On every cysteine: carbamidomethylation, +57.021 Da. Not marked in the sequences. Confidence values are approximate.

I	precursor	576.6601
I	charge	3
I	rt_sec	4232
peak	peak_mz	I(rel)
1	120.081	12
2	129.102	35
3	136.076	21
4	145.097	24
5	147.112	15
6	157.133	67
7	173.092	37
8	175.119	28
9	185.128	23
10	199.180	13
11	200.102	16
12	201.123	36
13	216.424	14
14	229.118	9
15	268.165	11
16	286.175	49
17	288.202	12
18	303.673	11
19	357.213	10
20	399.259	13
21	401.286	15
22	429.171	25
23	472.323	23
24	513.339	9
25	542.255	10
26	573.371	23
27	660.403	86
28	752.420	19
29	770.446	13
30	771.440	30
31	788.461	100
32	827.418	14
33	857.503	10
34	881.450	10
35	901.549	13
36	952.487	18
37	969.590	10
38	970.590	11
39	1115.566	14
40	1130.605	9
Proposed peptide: TAIIAQNDIQSTALIR
Confidence: secure
Elemental formula: C74H130N22O25; Theoretical neutral mass: 1726.9577 Da; Precursor mass error: +0.4 ppm; Matched intensity: 74%; Bond coverage: 12 of 15; Protein: ATP-binding cassette domain-containing protein (IGS65_007565, A0AAX1K2G8); Protein positions: 348-363; Species: Streptococcus mutans; Order taken from the database: T1-A2, A5-Q6, N7-D8
Annotation:
175.119 y1
288.202 y2
401.286 y3
472.323 y4
573.371 y5
660.403 y6
788.461 y7
901.549 y8
1130.605 y10
173.092 b2
286.175 b3
399.259 b4
827.418 b8
770.446 y7-H2O
771.440 y7-NH3
268.165 b3-H2O
145.097 a2
157.133 internal AI-CO
185.128 internal AI
200.102 internal AQ
201.123 internal DI-CO
229.118 internal DI
429.171 internal AQND

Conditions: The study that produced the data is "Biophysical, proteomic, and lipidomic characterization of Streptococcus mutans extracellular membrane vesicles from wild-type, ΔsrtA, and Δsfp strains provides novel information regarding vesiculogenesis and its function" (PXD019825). This one is from Streptococcus mutans serotype C. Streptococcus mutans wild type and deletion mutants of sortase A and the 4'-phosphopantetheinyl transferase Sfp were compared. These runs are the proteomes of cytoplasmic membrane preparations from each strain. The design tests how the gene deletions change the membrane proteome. Experimental condition: material: cytoplasmic membrane; medium: Terleckyj defined medium; genotype: wild type. Protease used: trypsin. Instrument used: Q Exactive HF.